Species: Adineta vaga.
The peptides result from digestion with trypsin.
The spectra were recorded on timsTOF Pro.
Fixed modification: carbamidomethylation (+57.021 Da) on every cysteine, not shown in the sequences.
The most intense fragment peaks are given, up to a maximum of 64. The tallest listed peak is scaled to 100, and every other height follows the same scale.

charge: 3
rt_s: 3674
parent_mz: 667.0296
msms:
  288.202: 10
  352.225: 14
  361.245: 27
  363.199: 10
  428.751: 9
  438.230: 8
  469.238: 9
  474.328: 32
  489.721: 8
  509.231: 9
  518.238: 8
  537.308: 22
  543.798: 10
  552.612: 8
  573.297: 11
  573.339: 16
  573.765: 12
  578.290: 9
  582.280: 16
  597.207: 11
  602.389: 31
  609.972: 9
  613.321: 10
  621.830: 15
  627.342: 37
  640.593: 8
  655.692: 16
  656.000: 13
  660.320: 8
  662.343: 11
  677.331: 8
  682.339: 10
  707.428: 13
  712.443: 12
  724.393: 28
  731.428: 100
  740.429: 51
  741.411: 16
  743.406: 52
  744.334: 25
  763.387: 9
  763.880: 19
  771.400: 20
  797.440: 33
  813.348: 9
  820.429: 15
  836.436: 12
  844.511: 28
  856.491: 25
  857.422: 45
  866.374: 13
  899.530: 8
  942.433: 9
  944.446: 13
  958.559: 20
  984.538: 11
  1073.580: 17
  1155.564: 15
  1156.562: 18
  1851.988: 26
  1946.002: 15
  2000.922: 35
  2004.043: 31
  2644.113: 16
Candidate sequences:
1. KQIEQLGEDNIEQLITK | high
Molecular formula: C86H147N23O31
Monoisotopic mass: 1998.0633 Da
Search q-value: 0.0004
Order not fixed by the main ion series: K1-Q5, I15-K17
What each peak is:
731.428,y6
740.429,b6
627.342,b5
797.440,b7
474.328,y4
602.389,y5
844.511,y7
361.245,y3
958.559,y8
1156.562,b10 M+1
1073.580,y9
1155.564,b10
763.387,b13 2+
578.290,b10 2+